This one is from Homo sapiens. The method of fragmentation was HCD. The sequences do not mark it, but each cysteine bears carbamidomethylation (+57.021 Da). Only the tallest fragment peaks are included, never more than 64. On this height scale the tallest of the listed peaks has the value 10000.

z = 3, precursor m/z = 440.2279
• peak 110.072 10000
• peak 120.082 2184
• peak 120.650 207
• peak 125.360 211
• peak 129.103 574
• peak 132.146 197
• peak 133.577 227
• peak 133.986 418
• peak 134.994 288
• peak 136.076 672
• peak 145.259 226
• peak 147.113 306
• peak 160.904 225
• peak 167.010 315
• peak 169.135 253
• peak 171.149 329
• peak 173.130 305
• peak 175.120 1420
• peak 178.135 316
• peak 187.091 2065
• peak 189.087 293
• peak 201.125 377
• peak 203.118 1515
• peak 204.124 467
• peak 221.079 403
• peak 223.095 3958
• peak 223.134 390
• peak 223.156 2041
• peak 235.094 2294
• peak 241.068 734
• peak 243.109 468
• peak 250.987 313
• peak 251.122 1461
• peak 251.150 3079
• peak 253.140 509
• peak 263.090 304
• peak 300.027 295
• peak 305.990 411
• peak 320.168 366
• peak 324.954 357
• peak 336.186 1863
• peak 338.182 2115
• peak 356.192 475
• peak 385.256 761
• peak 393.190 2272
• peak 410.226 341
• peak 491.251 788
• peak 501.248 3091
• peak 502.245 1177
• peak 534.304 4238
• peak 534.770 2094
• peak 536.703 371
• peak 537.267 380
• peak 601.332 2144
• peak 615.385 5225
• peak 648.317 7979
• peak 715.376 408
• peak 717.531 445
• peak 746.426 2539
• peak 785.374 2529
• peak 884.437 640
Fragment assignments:
- 110.072: imm(H)
- 120.082: imm(F)
- 136.076: imm(Y)
- 173.130: internal LS-CO
- 175.120: y1
- 201.125: internal LS
- 223.156: a2
- 251.150: b2
- 336.186: b6(2+)
- 338.182: b3
- 393.190: y5(2+)
- 491.251: b8(2+)
- 501.248: y3
- 534.304: b5
- 534.770: y8(2+)
- 648.317: y4
- 785.374: y5
- 884.437: y6
Likeliest peptide: HLSPVHFYYR (99%)
Molecular formula: C64H87N17O14 | Explained intensity: 58% | Bond coverage: 8 of 9 | Source protein: Seipin (BSCL2, Q96G97) | Residues: 62-71 | Taxon: Homo sapiens | Observed mass: 1317.662 Da | Order taken from the database: H1-L2